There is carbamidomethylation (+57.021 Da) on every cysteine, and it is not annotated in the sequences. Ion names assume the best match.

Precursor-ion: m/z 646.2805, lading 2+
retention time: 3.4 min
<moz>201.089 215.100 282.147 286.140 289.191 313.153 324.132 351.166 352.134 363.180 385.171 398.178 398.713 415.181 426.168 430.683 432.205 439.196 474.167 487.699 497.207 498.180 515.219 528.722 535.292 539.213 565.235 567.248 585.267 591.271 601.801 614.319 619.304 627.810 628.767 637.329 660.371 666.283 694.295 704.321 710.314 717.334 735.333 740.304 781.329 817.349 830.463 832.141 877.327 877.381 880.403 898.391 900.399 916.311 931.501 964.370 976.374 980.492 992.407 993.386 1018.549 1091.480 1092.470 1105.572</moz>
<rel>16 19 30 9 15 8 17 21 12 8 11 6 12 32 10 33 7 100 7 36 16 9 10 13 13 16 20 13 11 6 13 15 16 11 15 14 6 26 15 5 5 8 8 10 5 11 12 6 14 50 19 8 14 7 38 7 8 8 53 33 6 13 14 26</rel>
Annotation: y3 +GMR 363.180; y5 +SD 565.235; y6 +T 666.283; y8 +PN 877.381; y8 2+ 439.196; y9 +D 992.407; y10 +V 1091.480; b2 +EA 201.089; b4 +VD 415.181; y8-NH3 2+ 430.683; y9-H2O 2+ 487.699; b3-H2O 282.147; internal-AVD 286.140
Candidate: EAVDPNTSDGMR - firm, 99%
Mods: none
Molecular formula: C50H82N16O22S
Calculated monoisotopic mass: 1290.5510 Da
Precursor mass error: -3.5 ppm
Matched intensity: 41%
Protein match: Beta-xylanase (Cthe_1838, A3DGI0)
Residues: 352-363
Species: Acetivibrio thermocellus
Observed mass: 1290.546 Da

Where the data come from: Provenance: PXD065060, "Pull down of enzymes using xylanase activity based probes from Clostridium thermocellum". The sample was prepared from Acetivibrio thermocellus DSM 2360. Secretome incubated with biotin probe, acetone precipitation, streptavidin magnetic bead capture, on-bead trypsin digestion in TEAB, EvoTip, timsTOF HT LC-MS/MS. Sample conditions: strain: DSM 2360; material: secretome; medium: MTC medium with cellobiose. Proteins were proteolysed with trypsin. Measured on timsTOF HT.